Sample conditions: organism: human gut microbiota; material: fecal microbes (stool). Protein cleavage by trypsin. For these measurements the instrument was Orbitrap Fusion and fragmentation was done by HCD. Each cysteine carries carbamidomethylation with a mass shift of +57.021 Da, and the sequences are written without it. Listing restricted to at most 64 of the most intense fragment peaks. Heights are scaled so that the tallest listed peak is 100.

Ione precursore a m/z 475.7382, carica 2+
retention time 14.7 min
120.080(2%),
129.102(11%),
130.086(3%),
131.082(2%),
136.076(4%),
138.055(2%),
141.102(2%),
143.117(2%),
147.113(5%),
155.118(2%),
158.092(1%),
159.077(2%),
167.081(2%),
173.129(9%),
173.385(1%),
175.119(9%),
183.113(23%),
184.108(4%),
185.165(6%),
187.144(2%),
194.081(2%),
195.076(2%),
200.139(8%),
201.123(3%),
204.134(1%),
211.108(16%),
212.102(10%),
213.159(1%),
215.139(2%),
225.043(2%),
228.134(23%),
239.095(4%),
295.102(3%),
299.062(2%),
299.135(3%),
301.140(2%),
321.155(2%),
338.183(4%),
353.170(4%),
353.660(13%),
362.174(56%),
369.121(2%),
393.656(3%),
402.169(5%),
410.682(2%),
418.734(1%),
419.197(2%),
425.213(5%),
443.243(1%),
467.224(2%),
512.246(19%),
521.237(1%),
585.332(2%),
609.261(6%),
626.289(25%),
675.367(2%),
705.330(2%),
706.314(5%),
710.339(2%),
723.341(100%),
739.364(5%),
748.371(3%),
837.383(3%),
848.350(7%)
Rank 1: LNPNSSYR
Estimated confidence: 0.99
Other possibilities: none close
Mods: none | Mass error: +0.1 ppm | Share of listed intensity explained: 71% | Bonds covered: 7 of 7 | Measured neutral mass: 949.462 Da | Residues whose order the peaks leave open: none
What each peak is: 136.076: Y immonium; 158.092: y1-NH3; 175.119: y1; 184.108: internal-NP-CO; 200.139: a2; 211.108: b2-NH3; 212.102: internal-NP; 228.134: b2; 299.135: internal-PNS; 321.155: y2-NH3; 338.183: y2; 353.170: y6-H2O++; 353.660: y6-NH3++; 362.174: y6++; 410.682: y7-NH3++; 419.197: y7++; 425.213: y3; 467.224: precursor-NH3++; 512.246: y4; 609.261: y5-NH3; 626.289: y5; 705.330: y6-H2O; 706.314: y6-NH3; 723.341: y6; 837.383: y7